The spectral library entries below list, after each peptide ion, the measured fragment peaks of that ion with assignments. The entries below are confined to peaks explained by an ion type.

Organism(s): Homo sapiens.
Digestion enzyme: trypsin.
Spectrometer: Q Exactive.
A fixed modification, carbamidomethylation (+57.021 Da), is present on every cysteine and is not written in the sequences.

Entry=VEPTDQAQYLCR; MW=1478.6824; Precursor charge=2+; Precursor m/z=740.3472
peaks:
171.113 <18> [internal-PT-CO]
175.119 <15> [y1]
199.108 <14> [internal-PT]
201.123 <27> [a2]
229.118 <23> [b2]
314.134 <35> [internal-PTD]
335.149 <24> [y2]
442.194 <48> [internal-PTDQ]
448.231 <16> [y3]
611.295 <156> [y4]
617.776 <19> [y10-NH3++]
626.295 <276> [y10++]
641.289 <22> [internal-PTDQAQ]
810.392 <354> [y6]
921.425 <111> [y7-NH3]
938.452 <365> [y7]
1053.474 <983> [y8]
1154.527 <652> [y9]
1251.576 <1000> [y10]
//
Conf.: secure, 99%